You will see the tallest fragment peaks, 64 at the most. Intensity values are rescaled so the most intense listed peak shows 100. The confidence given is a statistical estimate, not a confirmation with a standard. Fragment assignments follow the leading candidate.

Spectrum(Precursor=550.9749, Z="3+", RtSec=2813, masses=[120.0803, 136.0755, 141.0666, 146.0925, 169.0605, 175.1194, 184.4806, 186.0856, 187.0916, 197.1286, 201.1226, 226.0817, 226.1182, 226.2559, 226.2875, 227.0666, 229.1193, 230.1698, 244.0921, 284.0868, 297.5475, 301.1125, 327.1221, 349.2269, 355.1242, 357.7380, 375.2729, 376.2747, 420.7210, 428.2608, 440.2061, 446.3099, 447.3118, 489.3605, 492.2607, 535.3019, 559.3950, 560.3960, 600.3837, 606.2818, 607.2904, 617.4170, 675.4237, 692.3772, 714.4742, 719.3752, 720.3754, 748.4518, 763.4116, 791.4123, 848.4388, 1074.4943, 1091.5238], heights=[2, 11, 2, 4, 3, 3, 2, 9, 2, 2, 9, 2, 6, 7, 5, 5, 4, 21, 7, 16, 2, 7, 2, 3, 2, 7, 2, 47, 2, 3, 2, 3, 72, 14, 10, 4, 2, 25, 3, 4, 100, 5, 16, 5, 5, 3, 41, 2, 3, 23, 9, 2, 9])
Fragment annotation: 376.2747 -> y1, 447.3118 -> y2, 560.3960 -> y3, 675.4237 -> y4, 492.2607 -> b2, 607.2904 -> b3, 720.3754 -> b4, 791.4123 -> b5, 848.4388 -> b6, 1091.5238 -> b8, 1074.4943 -> b8-NH3, 692.3772 -> a4, 186.0856 -> int. GQ, 201.1226 -> int. DI-CO, 229.1193 -> int. DI, 244.0921 -> int. QD, 301.1125 -> int. GQD, 120.0803 -> Imm-F, 230.1698 -> intact tag
Peptide: (tmt)-FDDIAGQDLAK(tmt)
Probability: 99%
Could also be: none found
Modifications: a TMT 6/10/11-plex tag on the N-terminus and a TMT 6/10/11-plex tag on K11 | Precursor mass error: -0.1 ppm | Share of listed intensity explained: 74% | Protein match: Spastin (SPAST, Q9UBP0) | Species: Homo sapiens | Observed mass: 1649.903 Da | Order taken from the database: F1-D2

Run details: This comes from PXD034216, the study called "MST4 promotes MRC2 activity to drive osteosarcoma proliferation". The origin of the sample is Homo sapiens. Proteins were digested with trypsin. Acquired on Orbitrap Fusion with HCD.